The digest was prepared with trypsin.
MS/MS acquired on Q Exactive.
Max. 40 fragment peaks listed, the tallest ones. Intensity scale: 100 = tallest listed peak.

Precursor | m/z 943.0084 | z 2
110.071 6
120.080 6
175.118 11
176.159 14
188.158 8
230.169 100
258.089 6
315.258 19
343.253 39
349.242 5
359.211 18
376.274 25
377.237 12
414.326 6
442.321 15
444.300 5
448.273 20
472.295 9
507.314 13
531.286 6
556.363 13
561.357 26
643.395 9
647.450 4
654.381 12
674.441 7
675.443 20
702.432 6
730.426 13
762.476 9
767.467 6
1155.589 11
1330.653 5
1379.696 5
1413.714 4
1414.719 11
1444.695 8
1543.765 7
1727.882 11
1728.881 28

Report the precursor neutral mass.
Applying (m/z − 1.00728) × 2 yields 1884.002 Da.

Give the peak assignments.
  376.274 y1 +K[TMT6plex]
  507.314 y2 +M
  654.381 y3 +F
  767.467 y4 +L
  1155.589 y7 +PC[Carbamidomethyl]M
  343.253 b1 +[TMT6plex]-L
  442.321 b2 +V
  556.363 b3 +N
  643.395 b4 +S
  730.426 b5 +S
  315.258 a1
  414.326 a2
  702.432 a5
  120.080 imm(F)
  230.169 cleaved tag

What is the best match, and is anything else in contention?
1. [TMT6plex]-LVNSSPC[Carbamidomethyl]MLFMK[TMT6plex], confident

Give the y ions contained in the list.
y1, y2, y3, y4 and y7.

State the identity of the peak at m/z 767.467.
Peak m/z 767.467 -> y4: the last 4 residues (LFMK), charge 1+.

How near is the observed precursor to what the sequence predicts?
From the calculated m/z, 943.0111, an error of -2.9 ppm follows.